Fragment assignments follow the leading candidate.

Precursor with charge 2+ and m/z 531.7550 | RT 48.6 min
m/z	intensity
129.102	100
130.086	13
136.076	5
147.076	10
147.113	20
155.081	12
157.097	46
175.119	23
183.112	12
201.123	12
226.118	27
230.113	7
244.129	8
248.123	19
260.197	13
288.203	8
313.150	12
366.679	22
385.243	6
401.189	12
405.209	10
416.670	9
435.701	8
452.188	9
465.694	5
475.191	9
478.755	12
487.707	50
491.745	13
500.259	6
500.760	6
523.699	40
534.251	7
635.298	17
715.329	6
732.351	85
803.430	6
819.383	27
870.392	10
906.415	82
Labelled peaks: 175.119 -> y1; 405.209 -> y3; 534.251 -> y4; 635.298 -> y5; 732.351 -> y6; 366.679 -> y6^2; 819.383 -> y7; 906.415 -> y8; 157.097 -> b1; 244.129 -> b2; 715.329 -> y6-NH3; 401.189 -> y7-H2O^2; 226.118 -> b2-H2O; 313.150 -> b3-H2O; 129.102 -> a1
Candidate sequences:
- (carb)-ISSPTETER [high, 90%]
Mods: carbamylation on the N-terminus
Monoisotopic mass: 1061.4989 Da
Precursor error: -3.3 ppm
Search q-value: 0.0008
From protein: Protein S100-A11 (S100A11, P31949)
Organism: Homo sapiens
Order taken from the database: T7-E8

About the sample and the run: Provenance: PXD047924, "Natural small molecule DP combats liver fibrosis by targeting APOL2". Organism(s): Homo sapiens. Sample conditions: strain: LX-2; material: hepatic stellate cells (live-cell labeling); comparison: 10 µM DP-PT probe versus no-probe control. For digestion, trypsin was used. Acquired on Q Exactive with HCD.